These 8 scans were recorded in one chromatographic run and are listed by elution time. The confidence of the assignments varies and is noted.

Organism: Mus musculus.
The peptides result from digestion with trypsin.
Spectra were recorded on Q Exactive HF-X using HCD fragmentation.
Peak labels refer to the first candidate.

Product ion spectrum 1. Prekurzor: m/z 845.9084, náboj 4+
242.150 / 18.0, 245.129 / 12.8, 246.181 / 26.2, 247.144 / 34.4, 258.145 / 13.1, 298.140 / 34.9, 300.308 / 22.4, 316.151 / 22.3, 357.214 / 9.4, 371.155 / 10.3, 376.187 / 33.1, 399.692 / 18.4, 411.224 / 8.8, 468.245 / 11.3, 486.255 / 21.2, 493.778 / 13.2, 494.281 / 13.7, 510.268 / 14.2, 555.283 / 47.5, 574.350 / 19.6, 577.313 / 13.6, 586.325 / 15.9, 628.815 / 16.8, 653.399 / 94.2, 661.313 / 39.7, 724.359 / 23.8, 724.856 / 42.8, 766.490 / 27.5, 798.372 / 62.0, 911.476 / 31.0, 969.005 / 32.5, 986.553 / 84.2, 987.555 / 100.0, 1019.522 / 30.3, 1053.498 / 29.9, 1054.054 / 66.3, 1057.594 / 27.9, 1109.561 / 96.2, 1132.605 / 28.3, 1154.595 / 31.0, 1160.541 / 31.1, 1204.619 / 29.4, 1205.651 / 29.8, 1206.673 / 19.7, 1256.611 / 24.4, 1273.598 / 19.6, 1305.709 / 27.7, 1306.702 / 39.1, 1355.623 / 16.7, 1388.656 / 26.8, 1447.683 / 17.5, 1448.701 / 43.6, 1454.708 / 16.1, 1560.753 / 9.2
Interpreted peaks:
* 246.181 = y2
* 661.313 = y6
* 798.372 = y7
* 399.692 = y7²⁺
* 1109.561 = y10
* 555.283 = y10²⁺
* 1256.611 = y11
* 628.815 = y11²⁺
* 486.255 = y13³⁺
* 247.144 = b2
* 376.187 = b3
* 1355.623 = b11
* 1388.656 = b24²⁺
* 357.214 = y3-H2O
* 1053.498 = b18-H2O²⁺
Possible peptides:
1) VFEMSQDKNLYHNLCTSLFPTIHGNDEVK with an M+1 precursor, strong, 90%
Mods: none
Intensity explained: 30%

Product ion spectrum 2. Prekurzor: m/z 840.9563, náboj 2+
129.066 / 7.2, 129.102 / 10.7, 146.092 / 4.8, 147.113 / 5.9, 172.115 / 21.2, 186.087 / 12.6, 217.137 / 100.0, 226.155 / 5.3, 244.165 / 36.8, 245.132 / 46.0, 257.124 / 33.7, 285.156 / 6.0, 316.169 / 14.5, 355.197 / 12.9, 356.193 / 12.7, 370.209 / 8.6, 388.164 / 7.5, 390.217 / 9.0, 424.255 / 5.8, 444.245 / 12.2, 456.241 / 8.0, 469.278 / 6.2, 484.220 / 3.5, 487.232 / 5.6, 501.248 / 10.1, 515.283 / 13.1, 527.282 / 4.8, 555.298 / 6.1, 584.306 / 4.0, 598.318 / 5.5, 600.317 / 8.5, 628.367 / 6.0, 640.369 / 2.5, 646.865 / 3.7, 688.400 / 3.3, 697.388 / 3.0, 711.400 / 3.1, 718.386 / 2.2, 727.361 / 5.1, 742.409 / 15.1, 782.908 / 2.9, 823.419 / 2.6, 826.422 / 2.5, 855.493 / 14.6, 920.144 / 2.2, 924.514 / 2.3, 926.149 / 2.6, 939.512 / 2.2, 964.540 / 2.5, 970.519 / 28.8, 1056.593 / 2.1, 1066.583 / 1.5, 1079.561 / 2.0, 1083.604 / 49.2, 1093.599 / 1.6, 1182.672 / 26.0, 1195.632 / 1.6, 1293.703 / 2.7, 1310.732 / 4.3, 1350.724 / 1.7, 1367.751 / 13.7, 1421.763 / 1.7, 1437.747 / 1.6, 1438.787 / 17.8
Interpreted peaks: no ion series assigned
Possible peptides: no reliable match

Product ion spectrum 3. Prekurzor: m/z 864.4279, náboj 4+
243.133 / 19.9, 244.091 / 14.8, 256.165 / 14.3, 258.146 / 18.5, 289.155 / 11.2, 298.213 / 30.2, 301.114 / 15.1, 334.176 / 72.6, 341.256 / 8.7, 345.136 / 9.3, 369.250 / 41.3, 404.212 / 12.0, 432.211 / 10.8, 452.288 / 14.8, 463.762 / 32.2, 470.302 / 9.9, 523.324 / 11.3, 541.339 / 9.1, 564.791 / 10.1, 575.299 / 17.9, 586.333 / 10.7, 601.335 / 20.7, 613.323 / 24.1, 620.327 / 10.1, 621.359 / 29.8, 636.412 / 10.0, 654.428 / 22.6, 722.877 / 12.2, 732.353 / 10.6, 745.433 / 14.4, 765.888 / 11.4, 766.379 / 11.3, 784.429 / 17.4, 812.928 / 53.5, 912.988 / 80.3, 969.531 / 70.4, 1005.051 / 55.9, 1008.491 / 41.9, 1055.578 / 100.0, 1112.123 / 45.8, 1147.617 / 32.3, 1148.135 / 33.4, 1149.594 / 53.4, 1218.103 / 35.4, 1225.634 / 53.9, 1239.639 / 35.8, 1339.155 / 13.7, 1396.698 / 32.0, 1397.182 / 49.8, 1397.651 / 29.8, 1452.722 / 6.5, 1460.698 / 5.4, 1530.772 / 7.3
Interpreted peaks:
* 463.762 = y8²⁺
* 722.877 = y13²⁺
* 1218.103 = y21²⁺
* 1339.155 = y23²⁺
* 1396.698 = y24²⁺
* 1460.698 = y25²⁺
* 334.176 = b3
Possible peptides:
1) GYLVTQDELDQTLEEFKAQFGDKPSEGRPR with an M+1 precursor, weak, 60%
2) something else, weak, 40%

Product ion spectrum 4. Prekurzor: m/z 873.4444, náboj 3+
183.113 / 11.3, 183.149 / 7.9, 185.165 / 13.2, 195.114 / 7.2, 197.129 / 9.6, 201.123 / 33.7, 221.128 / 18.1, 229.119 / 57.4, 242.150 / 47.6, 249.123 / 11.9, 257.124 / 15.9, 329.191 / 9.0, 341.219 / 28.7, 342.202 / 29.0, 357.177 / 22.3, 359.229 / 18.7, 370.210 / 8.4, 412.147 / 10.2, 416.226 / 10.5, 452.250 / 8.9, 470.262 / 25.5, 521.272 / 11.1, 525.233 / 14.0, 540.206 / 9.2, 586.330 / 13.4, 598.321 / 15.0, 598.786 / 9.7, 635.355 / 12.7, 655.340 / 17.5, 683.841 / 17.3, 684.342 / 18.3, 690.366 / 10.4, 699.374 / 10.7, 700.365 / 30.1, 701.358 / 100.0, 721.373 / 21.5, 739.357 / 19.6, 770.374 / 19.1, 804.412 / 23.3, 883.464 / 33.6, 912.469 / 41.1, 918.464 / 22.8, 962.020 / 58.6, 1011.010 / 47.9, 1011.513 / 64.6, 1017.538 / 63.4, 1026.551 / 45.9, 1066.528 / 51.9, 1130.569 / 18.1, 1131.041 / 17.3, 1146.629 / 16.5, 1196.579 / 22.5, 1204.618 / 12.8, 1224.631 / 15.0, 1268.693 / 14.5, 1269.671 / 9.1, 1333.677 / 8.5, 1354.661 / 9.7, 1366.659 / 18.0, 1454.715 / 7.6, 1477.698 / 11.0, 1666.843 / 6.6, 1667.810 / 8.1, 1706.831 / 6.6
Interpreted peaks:
* 329.191 = y3
* 416.226 = y4
* 701.358 = y7
* 1196.579 = y11
* 598.786 = y11²⁺
* 1366.659 = y13
* 683.841 = y13²⁺
* 804.412 = y15²⁺
* 918.464 = y17²⁺
* 1011.010 = y19²⁺
* 229.119 = b2
* 342.202 = b3
* 470.262 = b4
* 598.321 = b5
* 655.340 = b6
* 1011.513 = b9
* 770.374 = y8-H3PO4
* 883.464 = y9-H3PO4
* 1268.693 = y13-H3PO4
* 1477.698 = y14-NH3
* 739.357 = y14-NH3²⁺
* 962.020 = y19-H3PO4²⁺
* 1066.528 = y20-NH3²⁺
* 1146.629 = y22-H3PO4²⁺
* 452.250 = b4-H2O
* 201.123 = a2
* 242.150 = internal-LQ
* 257.124 = internal-QQ
* 357.177 = internal-DLQ
* 370.210 = internal-LQQ
* 684.342 = y13²⁺ 13C
Possible peptides:
1) LDLQQGQDLLQGLSKLS(+79.97)PSTSGPR, very strong, 99%
Mods: phosphorylation on S17
Intensity explained: 62%

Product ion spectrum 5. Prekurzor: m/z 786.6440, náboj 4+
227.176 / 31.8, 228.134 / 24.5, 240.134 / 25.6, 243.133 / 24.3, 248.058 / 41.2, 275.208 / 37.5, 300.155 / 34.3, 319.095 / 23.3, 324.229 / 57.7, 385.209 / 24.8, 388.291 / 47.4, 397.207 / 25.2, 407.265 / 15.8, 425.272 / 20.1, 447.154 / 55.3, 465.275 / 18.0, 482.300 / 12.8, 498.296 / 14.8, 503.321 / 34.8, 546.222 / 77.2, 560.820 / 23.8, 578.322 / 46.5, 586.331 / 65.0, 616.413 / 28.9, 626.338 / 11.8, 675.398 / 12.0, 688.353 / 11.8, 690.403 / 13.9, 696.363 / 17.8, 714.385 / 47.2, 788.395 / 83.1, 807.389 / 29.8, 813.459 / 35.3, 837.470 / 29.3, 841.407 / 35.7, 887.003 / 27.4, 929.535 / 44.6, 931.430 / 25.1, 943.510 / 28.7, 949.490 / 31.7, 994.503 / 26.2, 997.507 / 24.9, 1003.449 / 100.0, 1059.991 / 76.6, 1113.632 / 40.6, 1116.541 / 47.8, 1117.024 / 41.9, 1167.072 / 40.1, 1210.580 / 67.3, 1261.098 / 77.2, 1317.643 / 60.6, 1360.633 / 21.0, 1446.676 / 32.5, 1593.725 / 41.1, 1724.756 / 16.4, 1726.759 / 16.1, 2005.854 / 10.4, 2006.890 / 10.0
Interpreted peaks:
* 275.208 = y2
* 388.291 = y3
* 503.321 = y4
* 616.413 = y5
* 929.535 = y8
* 465.275 = y8²⁺
* 578.322 = y10²⁺
* 1724.756 = y15
* 931.430 = y16²⁺
* 2005.854 = y18
* 1003.449 = y18²⁺
* 1059.991 = y19²⁺
* 1116.541 = y20²⁺
* 1167.072 = y21²⁺
* 1210.580 = y22²⁺
* 807.389 = y22³⁺
* 1261.098 = y23²⁺
* 1317.643 = y24²⁺
* 300.155 = b3
* 397.207 = b4
* 227.176 = internal-LL
* 324.229 = internal-LPL
Possible peptides:
1) ADLPLLTSTLLGSHM(+15.99)FS(-18.01)CCPEGQQLDIKK, weak, 60%
2) ADLPLLTSTLLGS(-18.01)HM(+15.99)FSCCPEGQQLDIKK, very weak, 20%
3) something else, very weak, 20%

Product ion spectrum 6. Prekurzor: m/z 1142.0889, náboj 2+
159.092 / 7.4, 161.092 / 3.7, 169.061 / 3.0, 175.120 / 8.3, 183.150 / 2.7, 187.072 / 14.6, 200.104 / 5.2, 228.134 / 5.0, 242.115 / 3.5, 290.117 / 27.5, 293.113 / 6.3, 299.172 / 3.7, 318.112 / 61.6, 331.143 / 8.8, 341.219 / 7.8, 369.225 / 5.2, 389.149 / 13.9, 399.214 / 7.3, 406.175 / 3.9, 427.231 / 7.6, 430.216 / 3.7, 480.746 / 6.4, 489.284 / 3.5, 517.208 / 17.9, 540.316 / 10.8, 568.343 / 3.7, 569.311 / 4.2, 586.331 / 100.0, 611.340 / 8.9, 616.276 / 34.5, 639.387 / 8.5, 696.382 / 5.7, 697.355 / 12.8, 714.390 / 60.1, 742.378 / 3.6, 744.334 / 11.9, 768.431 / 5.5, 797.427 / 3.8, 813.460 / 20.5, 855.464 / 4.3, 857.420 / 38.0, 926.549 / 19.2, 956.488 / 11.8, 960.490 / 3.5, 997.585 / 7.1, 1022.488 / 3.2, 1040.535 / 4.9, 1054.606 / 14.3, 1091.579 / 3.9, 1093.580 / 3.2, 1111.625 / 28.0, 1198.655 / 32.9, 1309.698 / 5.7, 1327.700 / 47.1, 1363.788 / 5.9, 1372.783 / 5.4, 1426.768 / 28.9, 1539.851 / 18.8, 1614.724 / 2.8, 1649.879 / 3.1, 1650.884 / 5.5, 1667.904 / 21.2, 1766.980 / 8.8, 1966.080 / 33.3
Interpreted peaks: no ion series assigned
Possible peptides: no peptide assigned

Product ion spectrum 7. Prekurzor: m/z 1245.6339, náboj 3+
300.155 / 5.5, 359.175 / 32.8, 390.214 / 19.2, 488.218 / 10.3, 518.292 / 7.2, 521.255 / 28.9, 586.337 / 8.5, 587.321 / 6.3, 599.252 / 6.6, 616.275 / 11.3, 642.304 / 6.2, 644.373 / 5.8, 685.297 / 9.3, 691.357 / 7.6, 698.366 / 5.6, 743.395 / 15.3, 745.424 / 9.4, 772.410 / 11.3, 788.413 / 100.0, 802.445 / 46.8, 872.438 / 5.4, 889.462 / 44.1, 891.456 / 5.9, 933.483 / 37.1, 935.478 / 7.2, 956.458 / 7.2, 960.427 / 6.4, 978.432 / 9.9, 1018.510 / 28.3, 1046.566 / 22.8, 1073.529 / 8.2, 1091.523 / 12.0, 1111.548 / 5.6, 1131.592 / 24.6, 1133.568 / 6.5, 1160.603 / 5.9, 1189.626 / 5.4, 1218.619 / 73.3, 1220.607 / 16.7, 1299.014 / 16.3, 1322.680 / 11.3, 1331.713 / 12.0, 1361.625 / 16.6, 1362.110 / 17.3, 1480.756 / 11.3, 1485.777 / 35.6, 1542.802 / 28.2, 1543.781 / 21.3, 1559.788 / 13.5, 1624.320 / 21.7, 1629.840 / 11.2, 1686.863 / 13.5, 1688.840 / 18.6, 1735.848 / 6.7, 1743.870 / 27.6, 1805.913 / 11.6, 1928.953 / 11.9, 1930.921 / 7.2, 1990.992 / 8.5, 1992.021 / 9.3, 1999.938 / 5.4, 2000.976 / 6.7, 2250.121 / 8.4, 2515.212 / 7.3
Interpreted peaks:
* 390.214 = y3
* 521.255 = y4
* 691.357 = y6
* 788.413 = y7
* 889.462 = y8
* 1018.510 = y9
* 1131.592 = y10
* 1218.619 = y11
* 1331.713 = y12
* 1485.777 = y14
* 743.395 = y14²⁺
* 1542.802 = y15
* 1629.840 = y16
* 1686.863 = y17
* 1743.870 = y18
* 872.438 = y18²⁺
* 1928.953 = y20
* 1480.756 = y30²⁺
* 1559.788 = y32²⁺
* 359.175 = b3
* 488.218 = b4
* 616.275 = b6
* 978.432 = b10
* 1091.523 = b11
* 1805.913 = b18
* 1990.992 = b20
* 956.458 = y20-NH3²⁺
* 599.252 = b6-NH3
* 685.297 = b7-H2O
* 960.427 = b10-H2O
* 300.155 = internal-LEG
* 587.321 = internal-PTGLFA
* 642.304 = internal-PGIMGW
Possible peptides:
1) NMLEGASAGFLKPTGLFAGQGGSGPGLSLETPGIMGWK with an M+1 precursor, strong, 95%
Mods: none
Intensity explained: 63%

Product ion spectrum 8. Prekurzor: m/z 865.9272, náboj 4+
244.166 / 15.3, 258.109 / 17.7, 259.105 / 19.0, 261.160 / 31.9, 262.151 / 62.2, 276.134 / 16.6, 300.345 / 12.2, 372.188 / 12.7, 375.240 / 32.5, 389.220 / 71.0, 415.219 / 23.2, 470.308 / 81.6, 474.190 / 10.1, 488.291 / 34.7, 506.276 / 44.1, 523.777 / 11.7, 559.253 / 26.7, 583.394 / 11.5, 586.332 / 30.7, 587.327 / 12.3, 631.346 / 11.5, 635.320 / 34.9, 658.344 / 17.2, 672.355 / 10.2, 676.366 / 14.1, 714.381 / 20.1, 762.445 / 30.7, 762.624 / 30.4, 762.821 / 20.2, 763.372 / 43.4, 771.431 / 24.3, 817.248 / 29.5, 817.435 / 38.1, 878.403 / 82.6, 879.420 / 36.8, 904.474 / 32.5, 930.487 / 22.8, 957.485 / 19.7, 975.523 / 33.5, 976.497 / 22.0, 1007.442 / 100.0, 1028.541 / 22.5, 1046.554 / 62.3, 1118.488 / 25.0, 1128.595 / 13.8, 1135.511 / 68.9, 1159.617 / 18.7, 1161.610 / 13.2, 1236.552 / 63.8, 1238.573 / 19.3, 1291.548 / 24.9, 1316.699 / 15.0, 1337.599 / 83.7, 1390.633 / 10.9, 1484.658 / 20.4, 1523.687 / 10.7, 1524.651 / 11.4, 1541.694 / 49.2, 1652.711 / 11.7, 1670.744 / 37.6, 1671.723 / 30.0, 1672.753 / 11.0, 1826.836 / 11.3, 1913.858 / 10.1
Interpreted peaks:
* 262.151 = y2
* 375.240 = y3
* 261.160 = b2
* 389.220 = b3
* 488.291 = b4
* 676.366 = b6
* 904.474 = b8
* 975.523 = b9
* 1046.554 = b10
* 1159.617 = b11
* 372.188 = b3-NH3
* 658.344 = b6-H2O
* 771.431 = b7-H2O
* 957.485 = b9-H2O
* 1028.541 = b10-H2O
* 258.109 = internal-DAA
* 259.105 = internal-SGN
Possible peptides:
1) LFQVSTLDAALSGNLSGVEGFTTQEDQEM(+15.99)LSR with an M+1 precursor, strong, 85%
2) something else, very weak, 15%
Mods: oxidation on M29
Intensity explained: 28%